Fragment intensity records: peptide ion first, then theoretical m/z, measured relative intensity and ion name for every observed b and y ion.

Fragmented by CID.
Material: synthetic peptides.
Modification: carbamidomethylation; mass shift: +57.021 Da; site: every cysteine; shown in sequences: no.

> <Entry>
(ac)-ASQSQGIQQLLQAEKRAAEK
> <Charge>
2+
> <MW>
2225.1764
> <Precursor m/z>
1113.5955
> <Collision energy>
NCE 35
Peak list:
peak_mz:601.258, i:999, id:b6
peak_mz:702.426, i:899, id:y6
peak_mz:1030.564, i:849, id:y9
peak_mz:1083.543, i:829, id:b10
peak_mz:902.505, i:799, id:y8
peak_mz:1143.648, i:759, id:y10
peak_mz:1040.543, i:719, id:b19++
peak_mz:1256.732, i:629, id:y11
peak_mz:1512.849, i:539, id:y13
peak_mz:949.526, i:500, id:y17++
peak_mz:1013.556, i:460, id:y18++
peak_mz:831.468, i:420, id:y7
peak_mz:574.331, i:390, id:y5
peak_mz:842.400, i:390, id:b8
peak_mz:1384.791, i:370, id:y12
peak_mz:714.342, i:340, id:b7
peak_mz:940.503, i:340, id:b17++
peak_mz:1057.072, i:320, id:y19++
peak_mz:970.459, i:300, id:b9
peak_mz:813.470, i:290, id:y14++
peak_mz:756.928, i:280, id:y13++
peak_mz:1682.955, i:270, id:y15
peak_mz:976.021, i:200, id:b18++
peak_mz:1395.723, i:200, id:b13
peak_mz:1196.627, i:180, id:b11
peak_mz:418.230, i:170, id:y4
peak_mz:904.984, i:140, id:b16++
peak_mz:416.178, i:100, id:b4
peak_mz:906.010, i:90, id:y16++
peak_mz:1625.933, i:70, id:y14
peak_mz:1808.961, i:70, id:b16
peak_mz:544.236, i:60, id:b5
peak_mz:692.899, i:60, id:y12++
peak_mz:1524.765, i:50, id:b14
peak_mz:1811.013, i:50, id:y16
peak_mz:1898.045, i:50, id:y17
peak_mz:329.146, i:40, id:b3
peak_mz:1879.998, i:30, id:b17
peak_mz:572.328, i:20, id:y10++
peak_mz:1324.686, i:20, id:b12
peak_mz:1652.860, i:10, id:b15
END

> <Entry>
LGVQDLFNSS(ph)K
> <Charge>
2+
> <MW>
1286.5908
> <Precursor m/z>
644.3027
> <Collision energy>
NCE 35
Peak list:
peak_mz:890.366, i:999, id:y7
peak_mz:515.186, i:889, id:y4
peak_mz:626.351, i:859, id:b6
peak_mz:662.255, i:829, id:y5
peak_mz:513.267, i:599, id:b5
peak_mz:775.339, i:599, id:y6
peak_mz:559.250, i:569, id:y9++
peak_mz:587.761, i:539, id:y10++
peak_mz:398.240, i:430, id:b4
peak_mz:773.419, i:290, id:b7
peak_mz:509.716, i:270, id:y8++
peak_mz:887.462, i:180, id:b8
peak_mz:270.181, i:160, id:b3
peak_mz:401.143, i:160, id:y3
peak_mz:1174.514, i:110, id:y10
peak_mz:1117.493, i:80, id:y9
peak_mz:314.111, i:70, id:y2
peak_mz:1018.424, i:70, id:y8
peak_mz:974.494, i:50, id:b9
peak_mz:1141.493, i:50, id:b10
peak_mz:445.686, i:40, id:y7++
peak_mz:388.173, i:30, id:y6++
peak_mz:331.631, i:10, id:y5++
END

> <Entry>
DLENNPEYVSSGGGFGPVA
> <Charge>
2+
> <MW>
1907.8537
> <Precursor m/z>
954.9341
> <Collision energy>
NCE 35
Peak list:
peak_mz:835.394, i:999, id:y10
peak_mz:1074.474, i:879, id:b9
peak_mz:934.463, i:460, id:y11
peak_mz:975.405, i:260, id:b8
peak_mz:1323.622, i:240, id:y14
peak_mz:586.247, i:190, id:b5
peak_mz:1097.526, i:150, id:y12
peak_mz:748.362, i:120, id:y9
peak_mz:812.342, i:120, id:b7
peak_mz:1161.506, i:100, id:b10
peak_mz:661.330, i:80, id:y8
peak_mz:1566.671, i:80, id:b15
peak_mz:1248.538, i:60, id:b11
peak_mz:343.198, i:40, id:y4
peak_mz:604.309, i:40, id:y7
peak_mz:1305.559, i:40, id:b12
peak_mz:472.204, i:30, id:b4
peak_mz:490.266, i:30, id:y5
peak_mz:547.287, i:30, id:y6
peak_mz:1362.581, i:30, id:b13
peak_mz:1437.664, i:30, id:y15
peak_mz:358.161, i:20, id:b3
peak_mz:1419.602, i:20, id:b14
peak_mz:1551.707, i:20, id:y16
peak_mz:1623.692, i:20, id:b16
peak_mz:683.299, i:10, id:b6
END

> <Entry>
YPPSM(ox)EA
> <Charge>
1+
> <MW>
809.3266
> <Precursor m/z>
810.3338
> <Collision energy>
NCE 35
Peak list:
peak_mz:550.218, i:999, id:y5
peak_mz:647.271, i:949, id:y6
peak_mz:721.286, i:500, id:b6
peak_mz:592.244, i:360, id:b5
peak_mz:445.208, i:90, id:b4
peak_mz:366.133, i:70, id:y3
peak_mz:358.176, i:50, id:b3
peak_mz:261.123, i:30, id:b2
peak_mz:453.165, i:10, id:y4
END

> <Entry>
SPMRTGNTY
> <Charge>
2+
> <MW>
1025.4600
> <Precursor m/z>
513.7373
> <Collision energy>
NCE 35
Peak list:
peak_mz:423.200, i:999, id:b8++
peak_mz:845.393, i:863, id:b8
peak_mz:470.221, i:772, id:y8++
peak_mz:472.234, i:772, id:b4
peak_mz:744.346, i:749, id:b7
peak_mz:283.129, i:545, id:y2
peak_mz:182.081, i:386, id:y1
peak_mz:555.241, i:363, id:y5
peak_mz:842.383, i:363, id:y7
peak_mz:711.342, i:295, id:y6
peak_mz:573.281, i:227, id:b5
peak_mz:630.303, i:204, id:b6
peak_mz:185.092, i:114, id:b2
peak_mz:397.172, i:91, id:y3
peak_mz:421.695, i:91, id:y7++
peak_mz:372.677, i:68, id:b7++
peak_mz:316.133, i:45, id:b3
peak_mz:454.193, i:45, id:y4
END

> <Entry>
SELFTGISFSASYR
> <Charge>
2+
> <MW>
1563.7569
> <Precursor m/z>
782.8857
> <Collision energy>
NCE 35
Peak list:
peak_mz:817.384, i:999, id:y7
peak_mz:730.352, i:949, id:y6
peak_mz:987.489, i:440, id:y9
peak_mz:1088.537, i:400, id:y10
peak_mz:583.283, i:370, id:y5
peak_mz:835.420, i:300, id:b8
peak_mz:748.388, i:270, id:b7
peak_mz:674.848, i:200, id:y12++
peak_mz:930.468, i:160, id:y8
peak_mz:1235.605, i:150, id:y11
peak_mz:618.306, i:140, id:y11++
peak_mz:982.488, i:140, id:b9
peak_mz:425.214, i:110, id:y3
peak_mz:496.251, i:90, id:y4
peak_mz:635.304, i:90, id:b6
peak_mz:330.166, i:80, id:b3
peak_mz:578.282, i:80, id:b5
peak_mz:477.234, i:60, id:b4
peak_mz:1069.520, i:60, id:b10
peak_mz:544.772, i:50, id:y10++
peak_mz:1140.557, i:50, id:b11
peak_mz:338.182, i:40, id:y2
peak_mz:409.196, i:40, id:y7++
peak_mz:739.370, i:30, id:y13++
peak_mz:1227.589, i:30, id:b12
peak_mz:1390.652, i:30, id:b13
peak_mz:1348.690, i:20, id:y12
peak_mz:465.738, i:10, id:y8++
END

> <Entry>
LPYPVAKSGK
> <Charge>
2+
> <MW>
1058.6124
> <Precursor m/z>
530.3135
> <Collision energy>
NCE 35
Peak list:
peak_mz:686.420, i:999, id:y7
peak_mz:473.771, i:789, id:y9++
peak_mz:425.245, i:500, id:y8++
peak_mz:849.483, i:350, id:y8
peak_mz:374.207, i:250, id:b3
peak_mz:211.144, i:140, id:b2
peak_mz:343.713, i:110, id:y7++
peak_mz:490.298, i:80, id:y5
peak_mz:946.536, i:80, id:y9
peak_mz:589.367, i:70, id:y6
peak_mz:913.514, i:70, id:b9
peak_mz:769.461, i:60, id:b7
peak_mz:457.261, i:50, id:b9++
peak_mz:385.234, i:40, id:b7++
peak_mz:419.261, i:40, id:y4
peak_mz:471.260, i:40, id:b4
peak_mz:291.166, i:30, id:y3
peak_mz:204.134, i:20, id:y2
peak_mz:295.187, i:20, id:y6++
peak_mz:428.750, i:20, id:b8++
peak_mz:570.329, i:20, id:b5
peak_mz:641.366, i:20, id:b6
peak_mz:856.493, i:20, id:b8
END

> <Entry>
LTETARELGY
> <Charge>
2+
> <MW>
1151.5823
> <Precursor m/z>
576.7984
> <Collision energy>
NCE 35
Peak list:
peak_mz:914.494, i:999, id:b8
peak_mz:938.458, i:642, id:y8
peak_mz:239.103, i:523, id:y2
peak_mz:809.415, i:404, id:y7
peak_mz:971.516, i:357, id:b9
peak_mz:520.256, i:285, id:y9++
peak_mz:637.330, i:238, id:y5
peak_mz:708.367, i:238, id:y6
peak_mz:215.139, i:214, id:b2
peak_mz:486.261, i:214, id:b9++
peak_mz:182.081, i:190, id:y1
peak_mz:469.733, i:190, id:y8++
peak_mz:457.751, i:166, id:b8++
peak_mz:801.410, i:166, id:b7
peak_mz:672.367, i:143, id:b6
peak_mz:445.229, i:119, id:b4
peak_mz:516.266, i:119, id:b5
peak_mz:352.187, i:71, id:y3
peak_mz:481.229, i:71, id:y4
peak_mz:344.182, i:48, id:b3
peak_mz:1039.505, i:48, id:y9
END

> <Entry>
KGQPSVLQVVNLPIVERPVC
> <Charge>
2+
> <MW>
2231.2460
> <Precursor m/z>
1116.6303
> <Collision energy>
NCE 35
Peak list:
peak_mz:969.519, i:999, id:y8
peak_mz:1295.714, i:450, id:y11
peak_mz:1196.646, i:360, id:y10
peak_mz:1027.610, i:320, id:b19++
peak_mz:1263.742, i:270, id:b12
peak_mz:1394.782, i:260, id:y12
peak_mz:1635.925, i:240, id:y14
peak_mz:1082.603, i:190, id:y9
peak_mz:1522.841, i:180, id:y13
peak_mz:1036.615, i:170, id:b10
peak_mz:929.549, i:150, id:b17++
peak_mz:1919.078, i:150, id:y17
peak_mz:759.382, i:140, id:y6
peak_mz:937.547, i:140, id:b9
peak_mz:710.420, i:90, id:b7
peak_mz:531.271, i:80, id:y4
peak_mz:838.478, i:80, id:b8
peak_mz:660.313, i:70, id:y5
peak_mz:960.043, i:70, id:y17++
peak_mz:1052.583, i:70, id:y19++
peak_mz:1150.658, i:70, id:b11
peak_mz:597.336, i:60, id:b6
peak_mz:1473.879, i:60, id:b14
peak_mz:872.466, i:40, id:y7
peak_mz:1572.947, i:40, id:b15
peak_mz:1701.990, i:40, id:b16
peak_mz:1734.994, i:40, id:y15
peak_mz:1024.072, i:30, id:y18++
peak_mz:851.499, i:20, id:b16++
peak_mz:868.000, i:20, id:y15++
peak_mz:1822.026, i:20, id:y16
peak_mz:375.170, i:10, id:y3
peak_mz:786.977, i:10, id:b15++
peak_mz:1360.795, i:10, id:b13
END

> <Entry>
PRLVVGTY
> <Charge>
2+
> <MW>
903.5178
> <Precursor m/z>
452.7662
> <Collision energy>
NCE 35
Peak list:
peak_mz:565.382, i:999, id:b5
peak_mz:723.451, i:829, id:b7
peak_mz:182.081, i:689, id:y1
peak_mz:466.314, i:549, id:b4
peak_mz:340.150, i:320, id:y3
peak_mz:622.404, i:300, id:b6
peak_mz:439.219, i:250, id:y4
peak_mz:283.129, i:230, id:y2
peak_mz:362.229, i:210, id:b7++
peak_mz:254.161, i:80, id:b2
peak_mz:367.245, i:40, id:b3
peak_mz:651.371, i:40, id:y6
peak_mz:404.240, i:20, id:y7++
peak_mz:538.287, i:20, id:y5
peak_mz:311.705, i:10, id:b6++
END

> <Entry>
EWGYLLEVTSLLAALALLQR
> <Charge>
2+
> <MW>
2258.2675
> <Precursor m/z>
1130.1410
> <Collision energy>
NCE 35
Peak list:
peak_mz:1065.620, i:999, id:y19++
peak_mz:855.541, i:330, id:y8
peak_mz:968.625, i:290, id:y9
peak_mz:784.504, i:270, id:y7
peak_mz:1269.789, i:240, id:y12
peak_mz:713.467, i:190, id:y6
peak_mz:600.383, i:180, id:y5
peak_mz:529.346, i:160, id:y4
peak_mz:1168.741, i:150, id:y11
peak_mz:1404.741, i:150, id:b12
peak_mz:990.493, i:140, id:b8
peak_mz:1081.709, i:140, id:y10
peak_mz:1497.900, i:140, id:y14
peak_mz:1475.778, i:120, id:b13
peak_mz:1730.936, i:120, id:b16
peak_mz:1368.857, i:110, id:y13
peak_mz:1610.984, i:110, id:y15
peak_mz:1546.815, i:100, id:b14
peak_mz:1659.899, i:90, id:b15
peak_mz:891.425, i:80, id:b7
peak_mz:635.398, i:70, id:y12++
peak_mz:1291.657, i:70, id:b11
peak_mz:1844.020, i:70, id:b17
peak_mz:762.382, i:60, id:b6
peak_mz:416.262, i:40, id:y3
peak_mz:649.298, i:40, id:b5
peak_mz:972.580, i:40, id:y18++
peak_mz:684.932, i:30, id:y13++
peak_mz:1091.541, i:30, id:b9
peak_mz:1178.573, i:30, id:b10
peak_mz:536.214, i:20, id:b4
peak_mz:944.069, i:20, id:y17++
peak_mz:541.358, i:10, id:y10++
peak_mz:862.538, i:10, id:y16++
peak_mz:1724.068, i:10, id:y16
peak_mz:1957.104, i:10, id:b18
END